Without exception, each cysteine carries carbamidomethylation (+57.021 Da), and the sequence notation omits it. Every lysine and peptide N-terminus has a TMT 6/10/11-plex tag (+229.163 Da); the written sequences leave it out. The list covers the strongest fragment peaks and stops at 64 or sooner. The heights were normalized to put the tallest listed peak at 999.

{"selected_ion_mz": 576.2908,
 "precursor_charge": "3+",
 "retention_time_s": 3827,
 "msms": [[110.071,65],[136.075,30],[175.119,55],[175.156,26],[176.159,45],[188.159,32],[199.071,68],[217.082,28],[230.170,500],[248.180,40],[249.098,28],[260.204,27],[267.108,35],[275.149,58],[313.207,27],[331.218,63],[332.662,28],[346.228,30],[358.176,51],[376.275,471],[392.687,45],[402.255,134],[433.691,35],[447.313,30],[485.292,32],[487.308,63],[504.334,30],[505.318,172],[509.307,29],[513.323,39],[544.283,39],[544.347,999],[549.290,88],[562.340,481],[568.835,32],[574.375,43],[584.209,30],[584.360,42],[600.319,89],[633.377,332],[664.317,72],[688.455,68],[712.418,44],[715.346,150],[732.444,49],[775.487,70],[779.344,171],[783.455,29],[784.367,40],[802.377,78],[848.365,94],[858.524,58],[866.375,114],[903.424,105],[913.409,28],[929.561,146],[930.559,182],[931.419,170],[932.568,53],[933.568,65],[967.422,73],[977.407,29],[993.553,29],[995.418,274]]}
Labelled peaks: 376.275 -> y1 +K | 505.318 -> y2 +E | 562.340 -> y3 +G | 633.377 -> y4 +A | 732.444 -> y5 +V | 331.218 -> b1 +T | 402.255 -> b2 +A | 549.290 -> b3 +M[Oxidation] | 664.317 -> b4 +D | 779.344 -> b5 +D | 866.375 -> b6 +S | 995.418 -> b7 +E | 487.308 -> y2-H2O | 485.292 -> b3-CH4SO | 600.319 -> b4-CH4SO | 715.346 -> b5-CH4SO | 802.377 -> b6-CH4SO | 848.365 -> b6-H2O | 931.419 -> b7-CH4SO | 977.407 -> b7-H2O | 967.422 -> a7 | 230.170 -> tag ion
Peptide matches:
* TAM[Oxidation]DDSEVAGEK 99%
Modified residues: oxidation on M3 | Elemental formula: C65[13C]8H121N15[15N]2O28S | Theoretical neutral mass: 1725.8497 Da | Share of listed intensity explained: 55% | Bonds covered: 11 of 11 | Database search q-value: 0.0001 | Order taken from the database: none

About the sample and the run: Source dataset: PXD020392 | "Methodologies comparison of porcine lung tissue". The sample material stems from Sus scrofa domesticus. The sample: material: lung tissue; tmt mix: control and hydrogen sulfide inhalation lung samples; fraction: fraction 4. The digest was prepared with trypsin. The spectra come from Orbitrap Fusion Lumos, and fragmentation was by HCD.